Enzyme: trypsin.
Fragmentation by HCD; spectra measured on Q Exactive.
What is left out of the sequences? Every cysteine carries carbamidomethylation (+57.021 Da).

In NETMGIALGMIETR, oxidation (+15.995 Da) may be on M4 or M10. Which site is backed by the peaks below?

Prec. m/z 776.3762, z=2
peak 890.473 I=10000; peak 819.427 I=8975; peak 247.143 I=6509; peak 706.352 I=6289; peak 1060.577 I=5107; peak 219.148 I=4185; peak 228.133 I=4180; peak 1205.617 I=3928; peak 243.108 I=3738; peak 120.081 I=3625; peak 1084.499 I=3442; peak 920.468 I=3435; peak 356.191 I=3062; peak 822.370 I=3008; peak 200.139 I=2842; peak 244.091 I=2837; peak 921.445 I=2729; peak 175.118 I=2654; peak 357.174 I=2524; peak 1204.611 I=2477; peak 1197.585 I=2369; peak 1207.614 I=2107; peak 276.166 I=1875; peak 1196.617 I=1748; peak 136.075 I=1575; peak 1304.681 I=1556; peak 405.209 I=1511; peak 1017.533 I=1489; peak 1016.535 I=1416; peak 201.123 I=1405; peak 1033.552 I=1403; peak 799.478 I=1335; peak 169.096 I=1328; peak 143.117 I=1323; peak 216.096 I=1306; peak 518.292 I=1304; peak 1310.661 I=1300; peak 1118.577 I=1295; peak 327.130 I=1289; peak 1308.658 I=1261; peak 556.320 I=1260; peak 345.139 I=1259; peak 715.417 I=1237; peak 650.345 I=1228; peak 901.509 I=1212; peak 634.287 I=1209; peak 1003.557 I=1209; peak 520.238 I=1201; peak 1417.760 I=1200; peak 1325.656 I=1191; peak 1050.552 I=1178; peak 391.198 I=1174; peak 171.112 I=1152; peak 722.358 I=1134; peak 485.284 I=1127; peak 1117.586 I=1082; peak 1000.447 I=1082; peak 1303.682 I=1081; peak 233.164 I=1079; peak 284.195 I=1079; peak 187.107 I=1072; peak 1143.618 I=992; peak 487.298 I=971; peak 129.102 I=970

Result: site M4, NETM[Oxidation]GIALGMIETR. Placement on M4 fits y6 at 706.352, y8 at 890.473 and y10 at 1060.577; placement on M10 does not.

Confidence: firm
Peak identities: 175.118 is y1 | 216.096 is a2 | 244.091 is b2 | 276.166 is y2 | 327.130 is b3-H2O | 345.139 is b3 | 405.209 is y3 | 518.292 is y4 | 706.352 is y6 | 890.473 is y8 | 1003.557 is y9 | 1060.577 is y10 | 1143.618 is y11-CH4SO | 1207.614 is y11 | 1308.658 is y12